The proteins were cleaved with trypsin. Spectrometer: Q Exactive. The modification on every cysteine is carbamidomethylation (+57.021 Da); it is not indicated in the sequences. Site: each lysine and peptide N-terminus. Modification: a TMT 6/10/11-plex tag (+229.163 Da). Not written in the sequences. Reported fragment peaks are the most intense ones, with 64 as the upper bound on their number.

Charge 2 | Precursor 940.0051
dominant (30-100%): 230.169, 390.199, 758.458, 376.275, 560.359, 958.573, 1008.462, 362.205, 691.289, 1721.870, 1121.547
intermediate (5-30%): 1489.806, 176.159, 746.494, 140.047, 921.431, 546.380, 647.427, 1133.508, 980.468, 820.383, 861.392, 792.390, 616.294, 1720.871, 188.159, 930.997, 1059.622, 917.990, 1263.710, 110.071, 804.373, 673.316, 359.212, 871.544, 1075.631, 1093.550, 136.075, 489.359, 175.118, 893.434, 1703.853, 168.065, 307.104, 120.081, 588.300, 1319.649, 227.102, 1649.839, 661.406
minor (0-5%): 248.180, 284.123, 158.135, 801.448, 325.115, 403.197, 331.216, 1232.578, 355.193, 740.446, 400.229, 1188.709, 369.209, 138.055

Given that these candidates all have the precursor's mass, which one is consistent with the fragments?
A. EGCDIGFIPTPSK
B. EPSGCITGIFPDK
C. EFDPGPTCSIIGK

Option: A; peptide: EGCDIGFIPTPSK. Matched b and y ions stand at 14 for A, 2 for B and 5 for C.

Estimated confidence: 99%
Ions assigned: 230.169 -> intact tag; 758.458 -> y5; 376.275 -> y1; 560.359 -> y3; 1008.462 -> b7; 691.289 -> b4; 1121.547 -> b8; 980.468 -> a7; 861.392 -> b6; 930.997 -> precursor-H2O++; 804.373 -> b5; 359.212 -> b1; 871.544 -> y6; 1075.631 -> y8; 1093.550 -> a8; 120.081 -> imm(F); 1319.649 -> b10; 661.406 -> y4; 331.216 -> a1; 740.446 -> y5-H2O; 1188.709 -> y9